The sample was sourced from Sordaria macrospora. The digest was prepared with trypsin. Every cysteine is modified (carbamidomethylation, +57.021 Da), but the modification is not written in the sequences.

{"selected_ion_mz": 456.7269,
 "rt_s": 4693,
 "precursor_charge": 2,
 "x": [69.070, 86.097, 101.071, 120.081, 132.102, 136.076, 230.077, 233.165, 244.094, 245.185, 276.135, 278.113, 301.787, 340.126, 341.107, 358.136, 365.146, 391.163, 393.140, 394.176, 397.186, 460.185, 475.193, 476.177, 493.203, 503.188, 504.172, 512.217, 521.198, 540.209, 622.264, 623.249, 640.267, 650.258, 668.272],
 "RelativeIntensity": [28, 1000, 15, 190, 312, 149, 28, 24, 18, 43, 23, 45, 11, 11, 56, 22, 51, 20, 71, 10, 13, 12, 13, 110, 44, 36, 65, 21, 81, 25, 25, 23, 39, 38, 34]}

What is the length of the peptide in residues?
Residues: 8.

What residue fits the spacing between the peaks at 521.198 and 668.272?
The gap amounts to 147.074; the matching residue is phenylalanine (F) at residue mass 147.068.

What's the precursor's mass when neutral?
From (m/z − 1.00728) × 2 we get 911.439 Da.

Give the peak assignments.
y1 +L 132.102 | y2 +I 245.185 | b2 +QD 244.094 | b4 +GG 358.136 | b5 +Y 521.198 | b6 +F 668.272 | b4-H2O 340.126 | b4-NH3 341.107 | b5-H2O 503.188 | b5-NH3 504.172 | b6-H2O 650.258 | a1 101.071 | a5 493.203 | int(DGG) 230.077 | int(GGY) 278.113 | int(DGGY) 393.140 | imm. L/I 86.097 | imm. F 120.081 | imm. Y 136.076

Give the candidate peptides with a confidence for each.
QDGGYFIL (0.99)

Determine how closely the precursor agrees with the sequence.
Taking 456.7267 as the calculated m/z, the error equals +0.4 ppm.

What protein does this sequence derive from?
Glucosamine 6-phosphate N-acetyltransferase (SMACR_06815, A0A8S8ZI87), residues 67 to 74.